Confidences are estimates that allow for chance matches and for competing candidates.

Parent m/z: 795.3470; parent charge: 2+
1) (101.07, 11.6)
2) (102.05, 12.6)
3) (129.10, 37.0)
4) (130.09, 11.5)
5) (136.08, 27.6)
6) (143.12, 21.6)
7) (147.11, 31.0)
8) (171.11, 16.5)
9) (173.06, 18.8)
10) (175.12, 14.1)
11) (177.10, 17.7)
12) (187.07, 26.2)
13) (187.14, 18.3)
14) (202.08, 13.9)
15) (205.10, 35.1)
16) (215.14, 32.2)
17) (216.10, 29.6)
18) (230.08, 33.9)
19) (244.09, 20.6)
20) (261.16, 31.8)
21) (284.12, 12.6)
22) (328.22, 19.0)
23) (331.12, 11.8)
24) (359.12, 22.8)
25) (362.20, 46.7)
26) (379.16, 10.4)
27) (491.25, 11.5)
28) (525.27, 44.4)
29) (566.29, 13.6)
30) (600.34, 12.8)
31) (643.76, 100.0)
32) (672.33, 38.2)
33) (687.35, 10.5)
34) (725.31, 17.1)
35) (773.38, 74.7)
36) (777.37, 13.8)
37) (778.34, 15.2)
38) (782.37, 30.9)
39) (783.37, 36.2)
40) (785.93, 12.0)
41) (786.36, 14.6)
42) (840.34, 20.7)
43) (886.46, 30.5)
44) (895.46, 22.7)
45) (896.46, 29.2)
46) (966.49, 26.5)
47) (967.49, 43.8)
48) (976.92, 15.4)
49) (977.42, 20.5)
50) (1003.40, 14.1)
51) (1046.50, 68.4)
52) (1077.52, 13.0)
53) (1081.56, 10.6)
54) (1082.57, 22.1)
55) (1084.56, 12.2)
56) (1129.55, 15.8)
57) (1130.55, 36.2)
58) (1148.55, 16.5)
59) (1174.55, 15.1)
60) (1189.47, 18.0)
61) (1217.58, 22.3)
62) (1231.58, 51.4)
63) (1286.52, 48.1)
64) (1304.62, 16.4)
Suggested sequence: DGGEGQC[Carbamidomethyl]LTFYTNK [0.50]; or DGGEGQC[Carbamidomethyl]ITFYTNK [0.50]
Precursor neutral mass: 1588.679 Da
Peaks accounted for for the first candidate:
| m/z | ion |
|---|---|
| 101.07 | Q immonium |
| 102.05 | E immonium |
| 129.10 | y1-H2O+ |
| 130.09 | y1-NH3+ |
| 136.08 | Y immonium |
| 147.11 | y1+ |
| 173.06 | b2+ |
| 202.08 | a3+ |
| 230.08 | b3+ |
| 244.09 | GGE internal |
| 261.16 | y2+ |
| 331.12 | a4+ |
| 359.12 | b4+ |
| 362.20 | y3+ |
| 379.16 | YTN internal |
| 525.27 | y4+ |
| 672.33 | y5+ |
| 773.38 | y6+ |
| 886.46 | y7+ |
| 1046.50 | y8+ |
| 1174.55 | y9+ |
| 1231.58 | y10+ |
Probable co-eluting peptide: GLNSSYAIYQDATGK (2+), giving b2+ 171.11, y5+ 491.25, y7+ 782.37, y8+ 895.46, y9+ 966.49, y10+ 1129.55

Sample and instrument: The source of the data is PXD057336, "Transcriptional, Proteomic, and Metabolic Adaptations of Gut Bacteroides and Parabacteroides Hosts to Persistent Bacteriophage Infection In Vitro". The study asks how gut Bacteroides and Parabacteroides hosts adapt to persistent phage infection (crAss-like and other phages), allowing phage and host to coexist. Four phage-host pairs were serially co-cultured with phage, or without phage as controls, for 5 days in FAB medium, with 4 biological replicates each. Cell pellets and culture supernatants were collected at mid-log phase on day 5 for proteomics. Pellets and lyophilized supernatants were lysed in SDS/TEAB, reduced with DTT, alkylated with IAA and trypsin-digested on S-Trap columns. 1D nanoLC-MS/MS ran on a 75 cm C18 column with a 140 min gradient on an Orbitrap Exploris 480, top-15 DDA. The peptides result from digestion with trypsin. The instrument was Orbitrap Exploris 480, and the fragmentation method was HCD.